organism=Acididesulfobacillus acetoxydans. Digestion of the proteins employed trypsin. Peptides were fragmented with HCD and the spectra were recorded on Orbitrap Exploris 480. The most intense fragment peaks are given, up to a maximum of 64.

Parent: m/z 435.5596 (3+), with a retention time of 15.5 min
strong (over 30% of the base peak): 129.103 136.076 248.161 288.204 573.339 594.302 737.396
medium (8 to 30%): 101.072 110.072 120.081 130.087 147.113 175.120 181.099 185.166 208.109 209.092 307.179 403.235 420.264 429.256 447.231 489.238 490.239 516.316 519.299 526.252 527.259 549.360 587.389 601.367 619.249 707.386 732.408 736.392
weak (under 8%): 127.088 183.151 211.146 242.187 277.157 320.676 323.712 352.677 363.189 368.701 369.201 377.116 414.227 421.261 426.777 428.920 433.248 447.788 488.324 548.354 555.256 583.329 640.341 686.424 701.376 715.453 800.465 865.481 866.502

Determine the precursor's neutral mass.
Applying (m/z − 1.00728) × 3 yields 1303.657 Da.

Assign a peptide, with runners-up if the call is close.
M[Oxidation]NDKNIGLDLR
Certainty: confident

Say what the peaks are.
175.120 (y1 +R), 288.204 (y2 +L), 403.235 (y3 +D), 516.316 (y4 +L), 573.339 (y5 +G), 686.424 (y6 +I), 800.465 (y7 +N), 377.116 (b3 +M[Oxidation]ND), 619.249 (b5 +KN), 555.256 (b5-CH4SO), 414.227 (prec-CH4SO(3+))

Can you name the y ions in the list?
y1, y2, y3, y4, y5, y6 and y7.